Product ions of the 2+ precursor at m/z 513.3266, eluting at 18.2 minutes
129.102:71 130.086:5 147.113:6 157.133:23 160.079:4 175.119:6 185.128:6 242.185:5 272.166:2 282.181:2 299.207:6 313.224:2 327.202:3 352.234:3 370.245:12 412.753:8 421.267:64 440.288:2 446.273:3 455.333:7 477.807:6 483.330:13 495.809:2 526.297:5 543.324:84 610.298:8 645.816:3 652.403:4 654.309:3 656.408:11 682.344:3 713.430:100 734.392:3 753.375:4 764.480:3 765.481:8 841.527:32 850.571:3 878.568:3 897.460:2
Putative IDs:
#1 ALKGLPGTIR	0.99
Molecular formula: C46H84N14O12 | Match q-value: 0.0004 | Measured neutral mass: 1024.639 Da | Residues the ladder does not order: G7-I9
Ions assigned:
129.102 71 unassigned
130.086 5 unassigned
147.113 6 unassigned
157.133 23 a2
160.079 4 unassigned
175.119 6 y1
185.128 6 b2
242.185 5 LK internal
272.166 2 y5 2+
282.181 2 b6-NH3 2+
299.207 6 LKG internal
313.224 2 b3
327.202 3 unassigned
352.234 3 b4-H2O
370.245 12 b4
412.753 8 y8-NH3 2+
421.267 64 y8 2+
440.288 2 unassigned
446.273 3 y4
455.333 7 a5
477.807 6 y9 2+
483.330 13 b5
495.809 2 unassigned
526.297 5 y5-NH3
543.324 84 y5
610.298 8 unassigned
645.816 3 unassigned
652.403 4 unassigned
654.309 3 unassigned
656.408 11 y6
682.344 3 unassigned
713.430 100 y7
734.392 3 unassigned
753.375 4 unassigned
764.480 3 unassigned
765.481 8 unassigned
841.527 32 y8
850.571 3 unassigned
878.568 3 unassigned
897.460 2 unassigned

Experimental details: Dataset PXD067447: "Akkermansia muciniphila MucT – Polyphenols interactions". Derived from Akkermansia muciniphila ATCC BAA-835. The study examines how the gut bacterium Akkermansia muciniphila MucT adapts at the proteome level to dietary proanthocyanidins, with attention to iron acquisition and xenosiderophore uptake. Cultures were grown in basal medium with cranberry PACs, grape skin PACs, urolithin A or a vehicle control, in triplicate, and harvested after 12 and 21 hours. Sample conditions: strain: MucT (ATCC BAA-835); material: cells; medium: basal medium; treatment: vehicle control; time: 21 h. The peptides come from proteins digested with trypsin. Acquisition details: instrument Orbitrap Exploris 480, fragmentation HCD.